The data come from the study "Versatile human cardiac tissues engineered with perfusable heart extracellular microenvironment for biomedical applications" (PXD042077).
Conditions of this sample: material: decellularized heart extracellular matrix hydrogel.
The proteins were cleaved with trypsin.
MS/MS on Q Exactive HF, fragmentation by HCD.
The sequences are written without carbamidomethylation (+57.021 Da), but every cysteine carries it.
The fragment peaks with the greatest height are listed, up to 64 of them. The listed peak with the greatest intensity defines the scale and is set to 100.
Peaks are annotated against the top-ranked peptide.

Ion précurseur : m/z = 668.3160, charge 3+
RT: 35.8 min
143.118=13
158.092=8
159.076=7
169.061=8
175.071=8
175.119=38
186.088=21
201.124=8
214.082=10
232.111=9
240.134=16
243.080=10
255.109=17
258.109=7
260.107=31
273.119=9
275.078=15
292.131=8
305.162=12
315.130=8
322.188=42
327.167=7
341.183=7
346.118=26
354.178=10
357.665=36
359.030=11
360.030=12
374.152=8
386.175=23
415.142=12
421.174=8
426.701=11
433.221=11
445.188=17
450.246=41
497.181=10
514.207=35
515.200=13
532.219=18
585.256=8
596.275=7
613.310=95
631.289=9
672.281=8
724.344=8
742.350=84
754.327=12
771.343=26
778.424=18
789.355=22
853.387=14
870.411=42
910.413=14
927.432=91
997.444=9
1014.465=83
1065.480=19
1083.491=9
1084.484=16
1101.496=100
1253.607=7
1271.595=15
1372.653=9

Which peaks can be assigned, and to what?
158.092 [y1-NH3]; 159.076 [AS internal]; 175.071 [SS internal]; 175.119 [y1]; 186.088 [NA internal]; 201.124 [VT internal]; 232.111 [a2]; 255.109 [NAS-H2O internal]; 258.109 [QE internal]; 260.107 [b2]; 273.119 [NAS internal]; 292.131 [YQ internal]; 305.162 [y2-NH3]; 315.130 [GQE internal]; 322.188 [y2]; 346.118 [CNA internal]; 374.152 [b3]; 421.174 [QEY internal]; 426.701 [y6-H2O++]; 433.221 [y3-NH3]; 445.188 [b4]; 450.246 [y3]; 514.207 [b5-H2O]; 532.219 [b5]; 613.310 [y4]; 631.289 [b6]; 724.344 [y5-H2O]; 742.350 [y5]; 771.343 [b8-H2O]; 789.355 [b8]; 853.387 [y6-NH3]; 870.411 [y6]; 910.413 [y7-NH3]; 927.432 [y7]; 997.444 [y8-NH3]; 1014.465 [y8]; 1083.491 [y9-H2O]; 1101.496 [y9]; 1271.595 [y11]; 1372.653 [y12]

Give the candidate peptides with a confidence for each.
VCNASVTGLSSGQEYQFR
Match confidence: 0.99
Next best: none close

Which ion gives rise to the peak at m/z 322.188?
Peak m/z 322.188 -> y2: the last 2 residues (FR), charge 1+.

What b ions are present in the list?
b2, b3, b4, b5, b6 and b8.

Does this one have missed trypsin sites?
No, none.

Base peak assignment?
The ion observed at m/z 1101.496 is y9. It represents the last 9 residues (SSGQEYQFR), charge 1+.